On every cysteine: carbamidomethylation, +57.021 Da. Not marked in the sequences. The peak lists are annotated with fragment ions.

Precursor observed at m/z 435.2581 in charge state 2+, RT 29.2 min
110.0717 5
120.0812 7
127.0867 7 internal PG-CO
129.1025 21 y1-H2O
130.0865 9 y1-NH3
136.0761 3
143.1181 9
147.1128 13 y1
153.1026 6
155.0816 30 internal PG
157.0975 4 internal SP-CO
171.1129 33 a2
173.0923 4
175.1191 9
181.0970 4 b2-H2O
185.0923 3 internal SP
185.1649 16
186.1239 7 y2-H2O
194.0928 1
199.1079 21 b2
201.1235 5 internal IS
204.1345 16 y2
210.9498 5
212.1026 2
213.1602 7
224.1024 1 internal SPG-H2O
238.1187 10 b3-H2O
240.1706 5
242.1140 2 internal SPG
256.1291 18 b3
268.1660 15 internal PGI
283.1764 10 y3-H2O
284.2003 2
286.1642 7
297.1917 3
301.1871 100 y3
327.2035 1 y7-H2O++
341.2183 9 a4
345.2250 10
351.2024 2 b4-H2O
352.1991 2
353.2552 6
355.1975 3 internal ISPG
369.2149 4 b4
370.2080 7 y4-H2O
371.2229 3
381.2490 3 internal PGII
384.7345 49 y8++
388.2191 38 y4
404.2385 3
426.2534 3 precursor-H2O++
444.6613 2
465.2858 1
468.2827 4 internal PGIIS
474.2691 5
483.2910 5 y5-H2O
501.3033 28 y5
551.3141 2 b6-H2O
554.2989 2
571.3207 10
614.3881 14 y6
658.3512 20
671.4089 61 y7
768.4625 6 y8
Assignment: TPGIISPGK, 0.99
PTMs: none; Chemical formula: C39H68N10O12; Theoretical neutral mass: 868.5018 Da; Error: -0.2 ppm; Explained intensity: 79%; Measured neutral mass: 868.502 Da; Order not shown by the fragments: none

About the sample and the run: The biological source of the sample is Homo sapiens. Which fragmentation method? HCD.